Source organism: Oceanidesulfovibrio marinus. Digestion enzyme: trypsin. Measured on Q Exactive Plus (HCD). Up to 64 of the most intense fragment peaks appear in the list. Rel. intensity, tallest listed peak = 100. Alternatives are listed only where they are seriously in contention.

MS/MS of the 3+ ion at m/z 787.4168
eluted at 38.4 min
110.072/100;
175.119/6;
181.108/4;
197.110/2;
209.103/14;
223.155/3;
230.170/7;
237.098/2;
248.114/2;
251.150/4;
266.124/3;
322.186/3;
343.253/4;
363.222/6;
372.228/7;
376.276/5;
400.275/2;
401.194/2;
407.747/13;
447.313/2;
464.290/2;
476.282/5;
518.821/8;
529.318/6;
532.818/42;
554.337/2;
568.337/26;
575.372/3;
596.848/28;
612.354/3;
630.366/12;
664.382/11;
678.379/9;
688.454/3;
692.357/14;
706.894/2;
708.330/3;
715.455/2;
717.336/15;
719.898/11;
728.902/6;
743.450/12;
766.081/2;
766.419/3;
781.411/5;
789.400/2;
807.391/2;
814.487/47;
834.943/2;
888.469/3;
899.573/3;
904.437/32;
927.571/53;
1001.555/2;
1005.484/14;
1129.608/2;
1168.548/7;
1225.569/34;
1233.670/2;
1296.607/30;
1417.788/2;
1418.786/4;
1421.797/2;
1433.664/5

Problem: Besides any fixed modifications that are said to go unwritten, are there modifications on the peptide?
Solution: Yes, namely a TMT 6/10/11-plex tag on the N-terminus.

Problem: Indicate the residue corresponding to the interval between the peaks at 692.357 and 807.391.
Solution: It works out to 115.034, which fits aspartate (D) (residue mass 115.027).

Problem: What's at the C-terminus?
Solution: It is arginine (R).

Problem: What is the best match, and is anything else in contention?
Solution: [TMT6plex]-GLETIALHAGYTPDSETLSR
Confidence: very high

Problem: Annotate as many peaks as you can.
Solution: 110.072 [imm(H)]; 175.119 [y1]; 181.108 [int. HA-CO]; 209.103 [int. HA]; 223.155 [int. LH-CO]; 230.170 [tag ion]; 251.150 [int. LH]; 266.124 [int. HAG]; 322.186 [int. ALH]; 400.275 [b2]; 476.282 [y4]; 529.318 [b3]; 532.818 [b8^2]; 568.337 [b9^2]; 596.848 [b10^2]; 612.354 [b4-H2O]; 630.366 [b4]; 678.379 [b11^2]; 692.357 [y6]; 708.330 [y13-H2O^2]; 715.455 [a5]; 717.336 [y13^2]; 719.898 [b12-H2O^2]; 728.902 [b12^2]; 743.450 [b5]; 781.411 [precursor-H2O^3]; 807.391 [y7]; 814.487 [b6]; 834.943 [b14^2]; 899.573 [a7]; 904.437 [y8]; 927.571 [b7]; 1005.484 [y9]; 1168.548 [y10]; 1225.569 [y11]; 1296.607 [y12]; 1433.664 [y13]

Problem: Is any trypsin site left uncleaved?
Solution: Missed sites: 0.

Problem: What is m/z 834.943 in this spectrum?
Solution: m/z 834.943 is identified as b14^2, representing the first 14 residues (GLETIALHAGYTPD), charge 2+.

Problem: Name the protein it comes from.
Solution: Aminotransferase class V-fold PLP-dependent enzyme (E8L03_00025, A0ABX6N9W3), residues 5 to 24; the same sequence is also encoded elsewhere (other genes: 1).

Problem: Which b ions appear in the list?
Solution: b2, b3, b4, b5, b6, b7, b8, b9, b10, b11, b12 and b14.